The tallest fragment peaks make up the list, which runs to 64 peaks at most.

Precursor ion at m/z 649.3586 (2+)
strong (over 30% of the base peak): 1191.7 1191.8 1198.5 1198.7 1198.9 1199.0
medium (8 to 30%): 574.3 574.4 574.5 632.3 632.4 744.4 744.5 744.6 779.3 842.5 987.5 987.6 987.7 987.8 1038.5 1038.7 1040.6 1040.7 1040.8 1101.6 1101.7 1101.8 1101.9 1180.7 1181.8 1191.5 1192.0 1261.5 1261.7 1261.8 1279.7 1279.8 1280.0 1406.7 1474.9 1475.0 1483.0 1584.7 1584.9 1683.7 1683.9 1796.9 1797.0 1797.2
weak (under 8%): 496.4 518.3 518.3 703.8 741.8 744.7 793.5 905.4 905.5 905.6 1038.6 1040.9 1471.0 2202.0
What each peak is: 574.4 (y5) | 744.5 (y7) | 987.6 (y10) | 1038.7 (b11) | 1101.7 (y11) | 1180.7 (y12-H2O) | 1198.7 (y12)
Top hit: VPNGGEGIVQSIK - good
Modifications: none
Calculated monoisotopic mass: 1296.7038 Da
Error: -0.9 ppm
Backbone bonds with an ion: 6 of 12
Order not fixed by the main ion series: G4-E6, G7-I8, V9-S11, I12-K13

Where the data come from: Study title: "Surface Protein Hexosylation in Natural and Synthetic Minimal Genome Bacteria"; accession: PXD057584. Organisms in this study: Mycoplasmoides genitalium G37 and Mycoplasma mycoides subsp. capri str. GM12. Experimental condition: strain: JCVI-Syn3A; material: membrane-enriched cell fraction; genotype: synthetic minimal genome; medium: SP4 medium with 3 mg/mL maltose; time: stationary phase; extract: trypsin/Lys-C digest, C18 cleanup. The digesting enzyme was trypsin. The experiment used LTQ Orbitrap Velos Pro as its mass spectrometer. Fragment m/z values are accurate only to about 0.5.